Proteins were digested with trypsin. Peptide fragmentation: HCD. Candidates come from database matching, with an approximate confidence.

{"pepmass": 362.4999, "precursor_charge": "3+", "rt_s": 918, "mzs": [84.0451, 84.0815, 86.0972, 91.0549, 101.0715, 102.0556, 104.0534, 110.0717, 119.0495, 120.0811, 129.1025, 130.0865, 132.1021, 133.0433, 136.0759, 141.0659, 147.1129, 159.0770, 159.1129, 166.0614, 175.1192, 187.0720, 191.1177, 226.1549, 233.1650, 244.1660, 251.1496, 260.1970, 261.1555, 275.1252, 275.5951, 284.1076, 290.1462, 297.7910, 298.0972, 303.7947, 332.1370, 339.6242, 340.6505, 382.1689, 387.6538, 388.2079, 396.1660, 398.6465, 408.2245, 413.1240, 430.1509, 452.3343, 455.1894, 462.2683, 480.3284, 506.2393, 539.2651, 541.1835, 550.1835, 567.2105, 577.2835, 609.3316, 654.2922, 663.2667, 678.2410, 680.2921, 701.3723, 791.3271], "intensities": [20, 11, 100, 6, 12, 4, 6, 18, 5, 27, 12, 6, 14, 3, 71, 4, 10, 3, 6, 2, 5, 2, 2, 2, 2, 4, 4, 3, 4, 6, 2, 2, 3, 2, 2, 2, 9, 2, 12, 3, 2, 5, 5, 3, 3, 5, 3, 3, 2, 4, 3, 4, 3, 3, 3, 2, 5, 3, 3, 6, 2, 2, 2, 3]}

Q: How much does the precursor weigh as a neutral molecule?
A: From (m/z − 1.00728) × 3 we get 1084.478 Da.

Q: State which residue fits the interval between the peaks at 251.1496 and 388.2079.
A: The spacing of 137.0583 matches histidine (H), whose residue mass is 137.0589.

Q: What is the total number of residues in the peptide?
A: 8 amino acid residues.

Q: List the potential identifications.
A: IHHC[+57.0215]DQYL
Confidence in the match: firm

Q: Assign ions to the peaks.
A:
| m/z | ion |
|---|---|
| 86.0972 | imm L/I |
| 136.0759 | imm Y |
| 84.0451 | imm Q-NH3 |
| 110.0717 | imm H |
| 132.1021 | y1 |
| 101.0715 | imm Q |
| 332.1370 | b5^2+ |
| 663.2667 | b5 |
| 275.1252 | int(HH) |
| 413.1240 | int(HC[+57.0215]D) |
| 388.2079 | b3 |
| 396.1660 | b6^2+ |
| 251.1496 | b2 |
| 550.1835 | int(HHC[+57.0215]D) |
| 791.3271 | b6 |
| 541.1835 | int(HC[+57.0215]DQ) |
| 133.0433 | imm C(cam) |
| 298.0972 | int(HC[+57.0215]) |
| 387.6538 | b6-NH3^2+ |

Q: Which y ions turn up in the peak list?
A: y1.

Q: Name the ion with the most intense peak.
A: m/z 86.0972 corresponds to imm L/I, i.e. the immonium ion of leucine or isoleucine.

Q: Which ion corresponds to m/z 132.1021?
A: That's y1 at m/z 132.1021, in other words the last residue (L), charge 1+.

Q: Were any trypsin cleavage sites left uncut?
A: No site was missed.